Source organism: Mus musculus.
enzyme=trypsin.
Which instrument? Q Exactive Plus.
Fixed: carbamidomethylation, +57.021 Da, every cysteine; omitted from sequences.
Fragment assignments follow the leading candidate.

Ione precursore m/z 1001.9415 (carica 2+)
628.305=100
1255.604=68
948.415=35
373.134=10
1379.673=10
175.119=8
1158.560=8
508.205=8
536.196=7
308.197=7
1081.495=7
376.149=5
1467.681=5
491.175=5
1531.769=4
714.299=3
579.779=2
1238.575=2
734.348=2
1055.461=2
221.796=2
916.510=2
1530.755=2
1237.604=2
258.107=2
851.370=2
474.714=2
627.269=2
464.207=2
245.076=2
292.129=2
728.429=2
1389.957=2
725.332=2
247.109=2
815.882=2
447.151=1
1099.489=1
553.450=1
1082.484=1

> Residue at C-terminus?
Arginine, written R.

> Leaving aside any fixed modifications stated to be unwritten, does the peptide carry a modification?
Nope.

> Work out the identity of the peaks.
y1 at 175.119; y4 at 464.207; y5 at 627.269; y6 at 714.299; y7 at 851.370; y8 at 948.415; y10 at 1158.560; y10^2 at 579.779; y11 at 1255.604; y11^2 at 628.305; y13 at 1467.681; y13^2 at 734.348; y14^2 at 815.882; b3 at 258.107; b4 at 373.134; b5 at 536.196; b10 at 1055.461; y11-H2O at 1237.604; y11-NH3 at 1238.575; y13-H2O^2 at 725.332; a5 at 508.205; int. ED at 245.076; int. PPL at 308.197; int. DYP at 376.149; int. DYPD at 491.175

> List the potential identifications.
GAEDYPDPPLPHSYSSDR
Assignment confidence: 0.99

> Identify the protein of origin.
Sorbin and SH3 domain-containing protein 2 (Sorbs2, Q3UTJ2), residues 1083 to 1100.

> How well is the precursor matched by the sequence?
The mass error is -1.0 ppm, as the calculated m/z is 1001.9425.

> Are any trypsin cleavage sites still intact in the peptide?
Missed sites: 0.

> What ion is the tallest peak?
It is y11^2 at m/z 628.305: the last 11 residues (PPLPHSYSSDR), charge 2+.